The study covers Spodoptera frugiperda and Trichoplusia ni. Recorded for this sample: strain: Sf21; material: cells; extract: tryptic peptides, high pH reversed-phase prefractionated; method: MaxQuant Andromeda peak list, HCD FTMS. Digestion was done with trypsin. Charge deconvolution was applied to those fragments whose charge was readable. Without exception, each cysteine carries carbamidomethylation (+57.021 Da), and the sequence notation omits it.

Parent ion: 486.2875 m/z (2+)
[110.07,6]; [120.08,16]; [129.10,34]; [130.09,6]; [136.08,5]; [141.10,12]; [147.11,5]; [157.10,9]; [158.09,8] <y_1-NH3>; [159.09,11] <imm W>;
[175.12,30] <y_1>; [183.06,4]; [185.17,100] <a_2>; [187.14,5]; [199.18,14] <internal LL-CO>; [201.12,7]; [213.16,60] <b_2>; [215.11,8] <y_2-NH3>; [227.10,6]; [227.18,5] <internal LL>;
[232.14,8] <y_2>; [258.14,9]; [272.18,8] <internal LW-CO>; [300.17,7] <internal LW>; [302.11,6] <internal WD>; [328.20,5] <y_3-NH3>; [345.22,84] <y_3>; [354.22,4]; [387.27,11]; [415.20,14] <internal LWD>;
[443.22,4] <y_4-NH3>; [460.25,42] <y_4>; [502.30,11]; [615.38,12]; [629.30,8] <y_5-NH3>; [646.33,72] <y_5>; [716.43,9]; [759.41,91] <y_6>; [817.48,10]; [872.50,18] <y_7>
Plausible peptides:
- VLLWDIGR | high
Theoretical neutral mass: 970.5600 Da
Share of listed intensity explained: 77%
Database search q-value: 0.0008
Precursor neutral mass: 970.560 Da